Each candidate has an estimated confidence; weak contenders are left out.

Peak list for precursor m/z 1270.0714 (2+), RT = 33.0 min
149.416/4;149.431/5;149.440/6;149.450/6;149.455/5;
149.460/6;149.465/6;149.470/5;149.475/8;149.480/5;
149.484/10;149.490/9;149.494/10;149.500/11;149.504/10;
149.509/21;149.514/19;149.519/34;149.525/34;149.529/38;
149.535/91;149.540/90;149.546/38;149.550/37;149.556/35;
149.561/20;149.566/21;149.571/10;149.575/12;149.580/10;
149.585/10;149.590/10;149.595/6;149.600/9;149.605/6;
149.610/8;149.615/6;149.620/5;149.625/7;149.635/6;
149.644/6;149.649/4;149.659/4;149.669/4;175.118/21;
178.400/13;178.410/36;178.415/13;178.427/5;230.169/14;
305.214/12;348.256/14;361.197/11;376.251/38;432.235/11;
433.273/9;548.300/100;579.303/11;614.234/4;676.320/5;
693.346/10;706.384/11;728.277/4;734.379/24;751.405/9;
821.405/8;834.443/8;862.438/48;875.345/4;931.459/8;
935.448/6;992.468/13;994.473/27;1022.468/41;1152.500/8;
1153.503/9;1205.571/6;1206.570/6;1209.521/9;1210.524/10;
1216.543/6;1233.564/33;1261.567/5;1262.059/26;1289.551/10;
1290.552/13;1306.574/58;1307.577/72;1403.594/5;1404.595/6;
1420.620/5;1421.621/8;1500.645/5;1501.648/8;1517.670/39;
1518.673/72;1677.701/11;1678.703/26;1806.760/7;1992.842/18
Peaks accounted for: y1 at 175.118, cleaved tag at 305.214, a1 at 348.256, y2 at 361.197, b1 at 376.251, y3 at 432.235, b2 at 433.273, b3 at 548.300, y4 at 579.303, int(PGC[Carbamidomethyl]GNQ) at 614.234, y5-NH3 at 676.320, y5 at 693.346, a4 at 706.384, b4 at 734.379, y6 at 821.405, a5 at 834.443, b5 at 862.438, y7 at 935.448, y8 at 992.468, a6 at 994.473, b6 at 1022.468, y9 at 1152.500, y9 13C at 1153.503, a8 at 1205.571, a8 13C at 1206.570, y10 at 1209.521, y10 13C at 1210.524, b8-NH3 at 1216.543, b8 at 1233.564, precursor-NH3++ at 1261.567, y11-NH3 at 1289.551, y11-NH3 13C at 1290.552, y11 at 1306.574, y11 13C at 1307.577, y12-NH3 at 1403.594, y12-NH3 13C at 1404.595, y12 at 1420.620, y12 13C at 1421.621, y13-NH3 at 1500.645, y13-NH3 13C at 1501.648, y13 at 1517.670, y14 at 1677.701
Sequences that fit:
#1 [TMTpro]-AGDWQC[Carbamidomethyl]PNPGC[Carbamidomethyl]GNQNFAWR (firm)
Mods: a TMTpro tag on the N-terminus, carbamidomethylation on C6 and carbamidomethylation on C11 | Molecular formula: C103[13C]7H156N32[15N]2O32S2 | Theoretical neutral mass: 2538.1242 Da | Precursor error: +1.6 ppm | Bonds covered: 18 of 18 | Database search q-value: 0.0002 | Organism: Homo sapiens | Precursor neutral mass: 2538.128 Da | Stretches of unproven order: none

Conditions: Sample source (organism): Homo sapiens. The digestion used trypsin. Acquired on Orbitrap Fusion Lumos with HCD.